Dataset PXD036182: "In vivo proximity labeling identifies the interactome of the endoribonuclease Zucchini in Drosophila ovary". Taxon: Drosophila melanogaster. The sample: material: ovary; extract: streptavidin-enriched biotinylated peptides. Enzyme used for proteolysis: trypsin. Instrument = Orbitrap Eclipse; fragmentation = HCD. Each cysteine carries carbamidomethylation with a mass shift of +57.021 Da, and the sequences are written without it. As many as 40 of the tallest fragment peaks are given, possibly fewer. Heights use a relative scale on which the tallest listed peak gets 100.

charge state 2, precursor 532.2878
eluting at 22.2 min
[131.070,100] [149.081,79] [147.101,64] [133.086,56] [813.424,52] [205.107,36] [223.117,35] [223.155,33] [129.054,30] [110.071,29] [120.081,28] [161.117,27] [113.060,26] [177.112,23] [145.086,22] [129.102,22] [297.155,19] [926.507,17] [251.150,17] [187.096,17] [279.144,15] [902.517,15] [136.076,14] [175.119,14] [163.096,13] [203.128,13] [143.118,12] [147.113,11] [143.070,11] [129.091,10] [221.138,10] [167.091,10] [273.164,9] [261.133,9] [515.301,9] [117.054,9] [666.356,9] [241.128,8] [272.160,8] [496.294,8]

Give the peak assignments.
175.119 y(1); 666.356 y(6); 813.424 y(7); 926.507 y(8); 251.150 b(2); 223.155 a(2); 110.071 imm H; 120.081 imm F; 136.076 imm Y

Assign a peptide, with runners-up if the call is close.
HIFGIYASR (0.98)

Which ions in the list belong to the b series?
b2.

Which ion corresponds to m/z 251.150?
m/z 251.150 is labelled b(2), which refers to the first 2 residues (HI), charge 1+.